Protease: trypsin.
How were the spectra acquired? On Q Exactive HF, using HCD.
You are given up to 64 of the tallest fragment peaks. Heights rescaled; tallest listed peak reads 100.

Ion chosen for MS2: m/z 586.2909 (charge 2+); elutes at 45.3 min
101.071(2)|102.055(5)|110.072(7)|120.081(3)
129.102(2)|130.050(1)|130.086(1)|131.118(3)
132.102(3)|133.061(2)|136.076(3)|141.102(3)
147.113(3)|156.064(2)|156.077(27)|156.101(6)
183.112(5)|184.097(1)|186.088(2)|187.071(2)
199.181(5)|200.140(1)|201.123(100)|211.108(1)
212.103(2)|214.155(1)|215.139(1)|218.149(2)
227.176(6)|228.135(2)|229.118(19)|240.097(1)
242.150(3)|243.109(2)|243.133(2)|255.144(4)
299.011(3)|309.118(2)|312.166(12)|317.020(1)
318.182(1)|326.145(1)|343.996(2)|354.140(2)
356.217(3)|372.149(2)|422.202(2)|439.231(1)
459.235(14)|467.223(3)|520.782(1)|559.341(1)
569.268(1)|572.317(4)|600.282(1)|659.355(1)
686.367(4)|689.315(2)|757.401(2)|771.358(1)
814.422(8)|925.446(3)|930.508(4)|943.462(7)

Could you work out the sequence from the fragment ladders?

In neutral form, the 2+ precursor at m/z 586.2909 has a mass of 1170.567 Da.

y series from the C-terminal end, starting value H2O + H+ (19.018):
y1 156.077: +137.059 = H
y2 255.144: +99.067 = V
y3 312.166: +57.022 = G
y4 459.235: +147.069 = F
y5 572.317: +113.082 = L/I
y6 686.367: +114.050 = N
y7 757.401: +71.034 = A
y8 814.422: +57.021 = G
y9 943.462: +129.040 = E
Last y -> MH+ (whole peptide): 228.11 = a mass that would fit D + L/I, or E + V, or M + P

From these steps alone: (228.11 Da)EGANLFGVH. Any L could be I.

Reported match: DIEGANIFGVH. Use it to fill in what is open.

DI weighs 228.111, for the gap of 228.11.
Peptide mass: 1170.567 Da (calculated).

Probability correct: 0.99
Peak assignments:
201.123 → a2
156.077 → y1
229.118 → b2
459.235 → y4
312.166 → y3
814.422 → y8
943.462 → y9
110.072 → immonium H
102.055 → immonium E
255.144 → y2
686.367 → y6
572.317 → y5
925.446 → y9-H2O
120.081 → immonium F
187.071 → internal EG
228.135 → internal NI
243.109 → internal GAN
372.149 → internal EGAN
243.133 → internal IE
186.088 → internal AN
757.401 → y7
200.140 → internal NI-CO
318.182 → internal IFG
215.139 → internal IE-CO
211.108 → b2-H2O